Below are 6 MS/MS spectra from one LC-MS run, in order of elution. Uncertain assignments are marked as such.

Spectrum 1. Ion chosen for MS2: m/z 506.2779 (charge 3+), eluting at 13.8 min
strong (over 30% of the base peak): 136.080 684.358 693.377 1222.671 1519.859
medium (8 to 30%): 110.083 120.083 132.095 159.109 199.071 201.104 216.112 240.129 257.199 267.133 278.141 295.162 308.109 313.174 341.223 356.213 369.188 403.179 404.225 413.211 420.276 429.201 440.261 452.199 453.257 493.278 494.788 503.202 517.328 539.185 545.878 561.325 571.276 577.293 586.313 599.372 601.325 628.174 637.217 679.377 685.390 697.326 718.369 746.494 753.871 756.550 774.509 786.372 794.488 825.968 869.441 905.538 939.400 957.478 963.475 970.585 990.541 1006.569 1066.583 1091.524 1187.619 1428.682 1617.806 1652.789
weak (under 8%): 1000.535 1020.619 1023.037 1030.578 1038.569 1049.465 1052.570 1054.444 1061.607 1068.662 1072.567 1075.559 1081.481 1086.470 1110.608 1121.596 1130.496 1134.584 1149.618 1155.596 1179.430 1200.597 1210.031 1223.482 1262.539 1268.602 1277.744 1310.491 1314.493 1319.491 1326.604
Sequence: FKRLKTMTDTYL (confidence 0.80)
Ion assignments:
  120.083 imm(F)
  295.162 y2
  453.257 b7^2
  494.788 b8-H2O^2
  561.325 b9^2
  684.358 b11-H2O^2
  685.390 y11^2
  693.377 b11^2
  774.509 b6
  905.538 b7
  1006.569 b8
  1121.596 b9
  1222.671 b10

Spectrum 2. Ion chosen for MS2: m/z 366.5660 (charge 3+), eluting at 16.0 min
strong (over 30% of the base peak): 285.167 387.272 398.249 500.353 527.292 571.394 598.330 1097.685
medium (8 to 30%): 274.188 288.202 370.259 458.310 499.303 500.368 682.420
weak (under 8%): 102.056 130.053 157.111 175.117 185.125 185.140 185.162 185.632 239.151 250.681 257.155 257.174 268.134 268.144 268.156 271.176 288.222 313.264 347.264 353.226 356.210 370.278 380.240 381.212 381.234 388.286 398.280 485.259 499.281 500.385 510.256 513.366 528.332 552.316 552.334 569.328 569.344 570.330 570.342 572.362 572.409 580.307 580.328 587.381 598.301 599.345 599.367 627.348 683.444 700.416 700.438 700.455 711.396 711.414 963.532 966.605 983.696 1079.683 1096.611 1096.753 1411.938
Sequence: RQLEAIVRI (confidence 0.99)
Share of listed intensity explained: 78%; Order taken from the database: R1-Q2, R8-I9
Ion assignments:
  102.056 imm(E)
  185.125 AI internal
  250.681 y4^2
  257.174 a2
  268.144 b2-NH3
  271.176 y2-NH3
  285.167 b2
  288.202 y2
  356.210 b6^2
  370.259 a3
  380.240 b3-H2O
  387.272 y3
  398.249 b3
  499.303 a4
  500.353 y4
  527.292 b4
  570.330 a5
  571.394 y5
  580.328 b5-H2O
  598.330 b5
  682.420 y6-H2O
  700.438 y6
  711.414 b6
  1097.685 precursor

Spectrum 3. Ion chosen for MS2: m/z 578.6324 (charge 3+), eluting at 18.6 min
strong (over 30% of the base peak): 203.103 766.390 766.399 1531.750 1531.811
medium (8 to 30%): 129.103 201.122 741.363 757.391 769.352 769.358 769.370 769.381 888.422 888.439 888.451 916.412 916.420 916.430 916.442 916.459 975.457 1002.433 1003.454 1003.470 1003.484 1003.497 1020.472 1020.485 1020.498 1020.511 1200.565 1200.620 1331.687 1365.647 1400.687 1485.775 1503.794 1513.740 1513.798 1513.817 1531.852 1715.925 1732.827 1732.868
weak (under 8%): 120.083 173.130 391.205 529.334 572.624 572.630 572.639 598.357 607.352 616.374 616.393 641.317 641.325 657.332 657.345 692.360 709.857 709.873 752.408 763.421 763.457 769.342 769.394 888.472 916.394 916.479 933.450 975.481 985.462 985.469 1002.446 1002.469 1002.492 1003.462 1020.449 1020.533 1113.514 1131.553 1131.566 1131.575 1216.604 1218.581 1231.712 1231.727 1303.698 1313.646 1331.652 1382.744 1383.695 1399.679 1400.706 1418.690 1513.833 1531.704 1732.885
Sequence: not identified

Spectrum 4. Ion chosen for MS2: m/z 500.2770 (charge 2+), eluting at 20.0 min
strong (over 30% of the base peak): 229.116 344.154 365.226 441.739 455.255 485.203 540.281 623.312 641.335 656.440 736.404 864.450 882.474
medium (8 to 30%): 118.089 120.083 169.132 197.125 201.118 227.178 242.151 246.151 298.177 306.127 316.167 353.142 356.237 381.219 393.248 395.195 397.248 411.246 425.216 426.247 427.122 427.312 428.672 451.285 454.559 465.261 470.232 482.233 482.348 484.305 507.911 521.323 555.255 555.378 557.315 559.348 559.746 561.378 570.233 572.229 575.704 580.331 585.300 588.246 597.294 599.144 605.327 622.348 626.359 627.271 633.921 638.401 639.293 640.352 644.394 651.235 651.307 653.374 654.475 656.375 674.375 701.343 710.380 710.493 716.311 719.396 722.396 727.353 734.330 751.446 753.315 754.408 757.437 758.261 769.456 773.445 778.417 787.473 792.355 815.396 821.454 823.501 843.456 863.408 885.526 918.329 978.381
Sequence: NQTPVTLQV (confidence 0.95)
Share of listed intensity explained: 33%; Order taken from the database: none
Ion assignments:
  118.089 y1
  229.116 y2-NH3
  246.151 y2
  298.177 TPV internal
  316.167 a3
  344.154 b3
  540.281 b5
  559.348 y5
  623.312 b6-H2O
  638.401 y6-H2O
  641.335 b6
  656.375 y6
  736.404 b7-H2O
  754.408 b7
  757.437 y7
  864.450 b8-H2O
  882.474 b8
  885.526 y8

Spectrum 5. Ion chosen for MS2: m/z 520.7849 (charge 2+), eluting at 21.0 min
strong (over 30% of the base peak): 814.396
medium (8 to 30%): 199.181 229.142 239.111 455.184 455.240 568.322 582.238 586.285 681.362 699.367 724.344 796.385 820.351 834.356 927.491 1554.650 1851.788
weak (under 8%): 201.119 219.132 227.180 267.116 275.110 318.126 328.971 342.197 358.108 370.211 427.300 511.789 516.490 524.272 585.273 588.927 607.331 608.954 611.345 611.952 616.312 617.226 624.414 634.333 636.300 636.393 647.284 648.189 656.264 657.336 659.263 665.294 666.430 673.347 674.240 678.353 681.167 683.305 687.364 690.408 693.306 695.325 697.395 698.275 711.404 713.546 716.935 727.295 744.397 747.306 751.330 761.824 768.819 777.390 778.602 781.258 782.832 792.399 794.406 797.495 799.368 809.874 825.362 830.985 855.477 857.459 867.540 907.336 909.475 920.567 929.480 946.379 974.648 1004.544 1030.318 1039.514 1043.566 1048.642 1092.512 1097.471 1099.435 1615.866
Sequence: ILDISEHTL (confidence 0.95)
Share of listed intensity explained: 40%; Order taken from the database: S5-E6, H7-T8
Ion assignments:
  199.181 a2
  227.180 b2
  342.197 b3
  370.211 y3
  455.184 SEHT internal
  455.240 b8^2
  511.789 precursor-H2O^2
  586.285 y5
  681.362 y6-H2O
  699.367 y6
  796.385 y7-H2O
  814.396 y7
  909.475 b8
  927.491 y8

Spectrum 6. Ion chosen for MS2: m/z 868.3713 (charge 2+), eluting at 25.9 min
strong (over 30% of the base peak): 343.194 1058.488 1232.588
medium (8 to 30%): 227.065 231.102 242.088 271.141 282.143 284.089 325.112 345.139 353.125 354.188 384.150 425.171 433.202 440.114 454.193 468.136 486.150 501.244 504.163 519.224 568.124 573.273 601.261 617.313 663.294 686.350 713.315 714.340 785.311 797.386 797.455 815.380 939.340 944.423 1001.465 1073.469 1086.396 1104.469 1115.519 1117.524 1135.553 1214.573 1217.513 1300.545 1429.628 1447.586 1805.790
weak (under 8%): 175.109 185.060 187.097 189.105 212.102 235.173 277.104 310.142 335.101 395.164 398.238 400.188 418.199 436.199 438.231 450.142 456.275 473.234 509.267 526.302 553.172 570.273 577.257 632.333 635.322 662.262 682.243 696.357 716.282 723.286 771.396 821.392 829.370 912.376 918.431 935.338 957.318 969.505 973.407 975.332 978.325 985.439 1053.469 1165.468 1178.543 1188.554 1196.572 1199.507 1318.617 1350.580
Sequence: unknown

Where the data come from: Origin (species): Homo sapiens. The sample: run type: fraction series; strain: IHW09093; material: HLA-homozygous B lymphoblastoid cells; medium: RPMI with 15% fetal bovine serum and sodium pyruvate; extract: HLA-DQ-bound peptides (SPVL3 antibody affinity eluate); fraction: RP-HPLC fraction 21. The analysis was done without digesting the sample with a protease. The mass spectrometer used for acquisition was TripleTOF 5600.